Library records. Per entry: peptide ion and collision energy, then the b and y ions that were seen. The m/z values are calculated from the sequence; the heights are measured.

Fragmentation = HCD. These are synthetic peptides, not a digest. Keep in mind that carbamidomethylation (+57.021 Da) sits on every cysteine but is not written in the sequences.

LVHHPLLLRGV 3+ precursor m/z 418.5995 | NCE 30
118.086 / 800 [y1], 175.108 / 100 [y2]
213.160 / 600 [b2], 292.669 / 200 [b5(2+)]
331.209 / 300 [y3], 349.211 / 200 [b6(2+)]
350.219 / 1400 [b3], 384.261 / 1500 [y7(2+)]
444.293 / 2300 [y4], 452.790 / 2300 [y8(2+)]
487.278 / 700 [b4], 521.319 / 2100 [y9(2+)]
557.377 / 3999 [y5], 570.854 / 900 [y10(2+)]
584.330 / 200 [b5], 670.461 / 1700 [y6]
767.514 / 10000 [y7], 904.573 / 1300 [y8]

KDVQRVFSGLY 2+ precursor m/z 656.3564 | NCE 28
182.081 / 2600 [y1], 244.129 / 800 [b2]
295.165 / 1100 [y2], 343.198 / 400 [b3]
352.187 / 200 [y3], 363.716 / 100 [b6(2+)]
437.251 / 400 [b7(2+)], 439.219 / 400 [y4]
480.767 / 1100 [b8(2+)], 509.277 / 2900 [b9(2+)]
565.819 / 10000 [b10(2+)], 586.287 / 300 [y5]
627.357 / 600 [b5], 726.426 / 800 [b6]
841.457 / 600 [y7], 873.494 / 1400 [b7]
960.526 / 400 [b8], 969.515 / 900 [y8]
1017.548 / 1801 [b9], 1068.584 / 1600 [y9]
1130.632 / 1500 [b10], 1183.611 / 2300 [y10]

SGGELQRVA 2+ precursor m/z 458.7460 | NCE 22
145.061 / 2727 [b2], 189.123 / 1818 [y2]
202.082 / 2424 [b3], 293.687 / 606 [y5(2+)]
331.125 / 6060 [b4], 345.224 / 5151 [y3]
364.688 / 4849 [b7(2+)], 386.719 / 3030 [y7(2+)]
414.222 / 7881 [b8(2+)], 415.230 / 1818 [y8(2+)]
444.209 / 3333 [b5], 473.283 / 9395 [y4]
572.267 / 1212 [b6], 586.367 / 10000 [y5]
728.369 / 2727 [b7], 772.431 / 3940 [y7]
827.437 / 606 [b8], 829.453 / 606 [y8]

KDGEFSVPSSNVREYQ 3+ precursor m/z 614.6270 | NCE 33
147.076 / 10000 [y1], 244.129 / 2298 [b2]
301.151 / 345 [b3], 310.140 / 690 [y2]
332.650 / 345 [b6(2+)], 430.193 / 805 [b4]
540.259 / 5516 [y9(2+)], 577.262 / 1379 [b5]
595.283 / 1954 [y4], 664.294 / 3333 [b6]
694.352 / 1264 [y5], 702.349 / 230 [b13(2+)]
763.362 / 4139 [b7], 766.871 / 460 [b14(2+)]
808.395 / 1724 [y6], 895.427 / 2298 [y7]
947.447 / 345 [b9], 982.459 / 3103 [y8]
1079.512 / 2988 [y9]

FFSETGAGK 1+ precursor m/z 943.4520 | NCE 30
204.134 / 2600 [y2], 275.171 / 3201 [y3]
295.144 / 2500 [b2], 332.193 / 10000 [y4]
382.176 / 1300 [b3], 433.241 / 9902 [y5]
562.283 / 2300 [y6], 649.315 / 6499 [y7]
740.325 / 1000 [b7], 796.384 / 1400 [y8]

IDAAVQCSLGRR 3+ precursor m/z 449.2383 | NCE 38
175.119 / 4800 [y1], 229.118 / 3899 [b2]
294.682 / 300 [y5(2+)], 300.155 / 900 [b3]
331.220 / 100 [y2], 374.698 / 800 [y6(2+)]
388.242 / 400 [y3], 438.727 / 2100 [y7(2+)]
488.261 / 3201 [y8(2+)], 501.326 / 300 [y4]
523.780 / 3101 [y9(2+)], 559.298 / 10000 [y10(2+)]
586.298 / 300 [b11(2+)], 588.358 / 700 [y5]
616.812 / 7202 [y11(2+)], 748.388 / 1200 [y6]
876.447 / 700 [y7], 958.466 / 1000 [b9]
975.515 / 200 [y8]

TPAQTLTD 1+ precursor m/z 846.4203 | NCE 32
199.108 / 3000 [b2], 235.092 / 2000 [y2]
270.145 / 3301 [b3], 398.203 / 10000 [b4]
499.251 / 5601 [b5], 577.283 / 1100 [y5]
612.335 / 2700 [b6], 713.383 / 600 [b7]
745.373 / 800 [y7]

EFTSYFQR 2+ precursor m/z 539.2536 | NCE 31
175.119 / 1801 [y1], 277.118 / 1400 [b2]
303.178 / 2200 [y2], 307.158 / 400 [y4(2+)]
450.246 / 8799 [y3], 613.309 / 7700 [y4]
700.341 / 9102 [y5], 801.389 / 10000 [y6]
948.457 / 300 [y7]